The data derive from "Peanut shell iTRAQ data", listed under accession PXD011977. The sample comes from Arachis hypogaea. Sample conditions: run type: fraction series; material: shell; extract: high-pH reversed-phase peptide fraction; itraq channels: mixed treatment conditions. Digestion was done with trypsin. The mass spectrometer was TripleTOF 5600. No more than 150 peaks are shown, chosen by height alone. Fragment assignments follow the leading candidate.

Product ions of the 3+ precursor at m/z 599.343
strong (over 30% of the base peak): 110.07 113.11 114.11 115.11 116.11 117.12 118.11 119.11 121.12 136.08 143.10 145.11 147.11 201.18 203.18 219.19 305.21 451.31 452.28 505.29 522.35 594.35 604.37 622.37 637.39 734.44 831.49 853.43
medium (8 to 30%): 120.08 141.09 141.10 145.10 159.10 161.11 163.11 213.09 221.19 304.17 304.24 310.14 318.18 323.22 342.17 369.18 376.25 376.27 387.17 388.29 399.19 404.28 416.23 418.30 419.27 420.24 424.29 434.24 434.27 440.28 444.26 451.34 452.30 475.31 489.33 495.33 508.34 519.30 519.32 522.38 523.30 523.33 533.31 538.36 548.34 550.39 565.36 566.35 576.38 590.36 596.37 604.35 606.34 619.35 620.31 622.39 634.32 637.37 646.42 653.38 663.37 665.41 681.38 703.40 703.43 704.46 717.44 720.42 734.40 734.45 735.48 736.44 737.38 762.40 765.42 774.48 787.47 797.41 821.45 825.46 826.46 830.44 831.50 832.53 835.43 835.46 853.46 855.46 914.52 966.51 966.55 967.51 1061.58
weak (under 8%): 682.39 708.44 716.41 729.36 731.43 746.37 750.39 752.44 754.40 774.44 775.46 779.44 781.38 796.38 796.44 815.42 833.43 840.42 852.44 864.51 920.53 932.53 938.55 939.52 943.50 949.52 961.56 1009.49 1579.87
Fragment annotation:
y1	451.31
y2	565.36
y3	622.39
y4	735.48
y5	864.51
b1	376.25
b2	505.29
b3	604.35
b4	703.43
b6	831.49
b7	932.53
b8	1061.58
y2-NH3	548.34
y3-H2O	604.37
y10-H2O²⁺	637.37
b7-H2O	914.52
tag ion	305.21
tag reporter	113.11
tag reporter	114.11
tag reporter	115.11
tag reporter	116.11
tag reporter	117.12
tag reporter	118.11
tag reporter	119.11
tag reporter	121.12
Peptide call: [iTRAQ8plex]-AEVVAGTEIGNK[iTRAQ8plex] (0.90)
PTMs: an iTRAQ 8-plex tag on the N-terminus and an iTRAQ 8-plex tag on K12
Cleavages seen: 10 of 11